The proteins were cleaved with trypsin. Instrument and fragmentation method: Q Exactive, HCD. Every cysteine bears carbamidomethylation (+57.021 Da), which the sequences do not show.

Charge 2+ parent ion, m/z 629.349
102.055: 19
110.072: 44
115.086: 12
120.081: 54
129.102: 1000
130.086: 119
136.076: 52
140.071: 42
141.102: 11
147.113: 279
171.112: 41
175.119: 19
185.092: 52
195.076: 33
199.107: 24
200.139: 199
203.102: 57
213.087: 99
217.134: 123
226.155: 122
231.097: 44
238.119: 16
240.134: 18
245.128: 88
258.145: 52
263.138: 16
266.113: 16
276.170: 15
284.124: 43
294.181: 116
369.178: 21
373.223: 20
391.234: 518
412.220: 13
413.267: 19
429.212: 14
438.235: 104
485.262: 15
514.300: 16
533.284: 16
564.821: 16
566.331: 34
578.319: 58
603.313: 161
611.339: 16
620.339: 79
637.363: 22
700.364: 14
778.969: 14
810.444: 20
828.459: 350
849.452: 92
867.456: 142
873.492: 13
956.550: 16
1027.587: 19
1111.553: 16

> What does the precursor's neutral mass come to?
Neutral mass = 2 × (m/z − 1.00728) = 1256.683 Da.

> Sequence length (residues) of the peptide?
Length: 11 residues.

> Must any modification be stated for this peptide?
The answer is no.

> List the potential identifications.
ETAKPKPDPFK 90%

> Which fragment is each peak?
102.055 -> a1, 120.081 -> immonium F, 129.102 -> y1-H2O, 130.086 -> y1-NH3, 147.113 -> y1, 200.139 -> internal-AK, 203.102 -> a2, 213.087 -> b2-H2O, 217.134 -> internal-PF-CO, 226.155 -> internal-KP, 231.097 -> b2, 245.128 -> internal-PF, 276.170 -> y2-H2O, 284.124 -> b3-H2O, 294.181 -> y2, 373.223 -> y3-H2O, 391.234 -> y3, 412.220 -> b4-H2O, 438.235 -> internal-PKPD, 514.300 -> y9^2, 564.821 -> y10^2, 603.313 -> y5, 620.339 -> parent-H2O^2, 637.363 -> b6-H2O, 810.444 -> y7-H2O, 828.459 -> y7, 849.452 -> b8-H2O, 867.456 -> b8, 956.550 -> y8, 1027.587 -> y9